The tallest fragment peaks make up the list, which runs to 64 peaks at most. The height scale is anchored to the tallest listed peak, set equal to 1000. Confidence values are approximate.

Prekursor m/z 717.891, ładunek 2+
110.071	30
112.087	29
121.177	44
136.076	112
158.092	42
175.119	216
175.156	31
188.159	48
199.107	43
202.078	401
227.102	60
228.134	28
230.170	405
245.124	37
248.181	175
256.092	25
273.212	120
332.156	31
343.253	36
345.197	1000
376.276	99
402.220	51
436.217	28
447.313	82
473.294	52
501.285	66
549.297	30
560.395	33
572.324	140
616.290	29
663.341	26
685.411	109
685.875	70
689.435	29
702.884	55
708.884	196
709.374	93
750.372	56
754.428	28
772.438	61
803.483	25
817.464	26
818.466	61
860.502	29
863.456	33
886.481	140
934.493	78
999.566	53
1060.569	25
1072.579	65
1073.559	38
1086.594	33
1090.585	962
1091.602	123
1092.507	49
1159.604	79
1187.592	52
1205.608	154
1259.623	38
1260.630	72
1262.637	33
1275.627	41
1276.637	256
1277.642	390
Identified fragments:
- imm. R-17, 112.087
- y(1)-17, 158.092
- y(1), 175.119
- internal NL, 228.134
- tag ion, 230.170
- y(2)-17, 245.124
- y(3)-17, 332.156
- b(1), 345.197
- b(2), 402.220
- y(4), 436.217
- a(3), 473.294
- b(3), 501.285
- y(5), 549.297
- b(4), 572.324
- y(6), 663.341
- b(5), 685.411
- precursor-18^2, 708.884
- precursor-17^2, 709.374
- y(7), 750.372
- b(6)-18, 754.428
- b(6), 772.438
- y(8), 863.456
- b(7), 886.481
- y(9), 934.493
- b(8), 999.566
- y(11)-18, 1072.579
- y(11)-17, 1073.559
- b(9), 1086.594
- y(11), 1090.585
Suggested sequence: [TMT6plex]-N[Deamidated]GVAISNLSSSR
Certainty: firm
PTMs: a TMT 6/10/11-plex tag on the N-terminus and deamidation on N1; Elemental formula: C56[13C]4H104N17[15N]O22; Monoisotopic mass: 1433.7677 Da; Matched intensity: 58%; Measured neutral mass: 1433.767 Da

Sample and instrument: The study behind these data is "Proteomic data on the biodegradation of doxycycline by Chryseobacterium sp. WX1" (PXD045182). Sample origin: Chryseobacterium sp. P567. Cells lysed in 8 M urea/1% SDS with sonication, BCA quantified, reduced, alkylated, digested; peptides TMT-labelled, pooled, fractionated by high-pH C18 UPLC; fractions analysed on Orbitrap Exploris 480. Sample conditions: strain: WX1; material: cells; time: 24 h; medium: doxycycline degradation medium. The proteins had been digested by trypsin. Run on Orbitrap Exploris 480, fragmented with HCD.